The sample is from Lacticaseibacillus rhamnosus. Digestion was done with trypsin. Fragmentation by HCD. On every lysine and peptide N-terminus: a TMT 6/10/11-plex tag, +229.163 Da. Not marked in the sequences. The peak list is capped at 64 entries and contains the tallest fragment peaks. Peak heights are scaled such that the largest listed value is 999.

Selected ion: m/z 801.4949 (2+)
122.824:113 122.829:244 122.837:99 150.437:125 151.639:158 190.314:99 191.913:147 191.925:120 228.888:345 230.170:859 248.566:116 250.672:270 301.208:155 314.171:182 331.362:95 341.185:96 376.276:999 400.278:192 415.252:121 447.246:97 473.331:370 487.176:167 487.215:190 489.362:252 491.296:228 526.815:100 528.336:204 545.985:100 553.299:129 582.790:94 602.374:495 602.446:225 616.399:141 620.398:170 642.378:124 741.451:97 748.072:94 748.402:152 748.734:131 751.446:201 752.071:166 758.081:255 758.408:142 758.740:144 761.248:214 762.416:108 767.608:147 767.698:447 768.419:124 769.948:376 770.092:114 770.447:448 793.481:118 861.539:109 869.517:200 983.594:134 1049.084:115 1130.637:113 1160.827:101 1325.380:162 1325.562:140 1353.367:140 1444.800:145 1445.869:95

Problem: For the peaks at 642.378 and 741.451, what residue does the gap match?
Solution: A gap of 99.073 fits valine (V), residue mass 99.068.

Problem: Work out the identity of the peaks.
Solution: 376.276 (y1); 473.331 (y2); 620.398 (y3); 861.539 (y5); 415.252 (b2); 528.336 (b3); 642.378 (b4); 741.451 (b5); 230.170 (intact tag)

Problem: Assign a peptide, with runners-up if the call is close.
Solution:
- NALNVQIFPK: confident, 98%

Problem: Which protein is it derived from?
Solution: Pyruvate kinase (pyk, A0A7Y7UHL5), residues 214 to 223.